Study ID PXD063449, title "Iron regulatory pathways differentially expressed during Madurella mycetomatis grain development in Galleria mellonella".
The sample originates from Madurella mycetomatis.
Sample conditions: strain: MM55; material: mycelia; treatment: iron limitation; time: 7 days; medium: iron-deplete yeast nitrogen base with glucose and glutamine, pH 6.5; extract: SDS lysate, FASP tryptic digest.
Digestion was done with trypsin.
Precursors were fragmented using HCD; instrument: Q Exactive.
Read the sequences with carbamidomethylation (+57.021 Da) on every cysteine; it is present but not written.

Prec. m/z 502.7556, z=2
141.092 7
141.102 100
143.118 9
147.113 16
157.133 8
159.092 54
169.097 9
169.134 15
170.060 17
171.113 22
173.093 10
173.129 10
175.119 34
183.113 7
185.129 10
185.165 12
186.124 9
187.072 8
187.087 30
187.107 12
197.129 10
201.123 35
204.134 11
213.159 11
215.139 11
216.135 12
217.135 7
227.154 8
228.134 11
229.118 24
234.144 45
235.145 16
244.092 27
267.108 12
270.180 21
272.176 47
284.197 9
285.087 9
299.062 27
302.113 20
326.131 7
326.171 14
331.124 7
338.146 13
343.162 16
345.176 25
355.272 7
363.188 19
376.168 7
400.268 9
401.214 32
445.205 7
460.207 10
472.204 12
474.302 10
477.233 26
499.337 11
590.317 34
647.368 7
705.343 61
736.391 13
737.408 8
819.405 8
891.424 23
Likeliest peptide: LWDLNESK
Reliability: 99%
Lower-ranked matches: n/a
Modifications: none
Theoretical neutral mass: 1003.4975 Da
Share of listed intensity explained: 35%
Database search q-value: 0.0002
Source protein: Guanine nucleotide-binding protein subunit beta-like protein (MMYC01_202663, A0A175WCS6)
Neutral mass: 1003.497 Da
Ion assignments:
147.113	y1+
159.092	immonium W
216.135	y2-H2O+
234.144	y2+
272.176	a2+
331.124	internal-NES
343.162	internal-DLN
345.176	y3-H2O+
363.188	y3+
460.207	y4-NH3+
472.204	internal-DLNE
477.233	y4+
590.317	y5+
705.343	y6+
891.424	y7+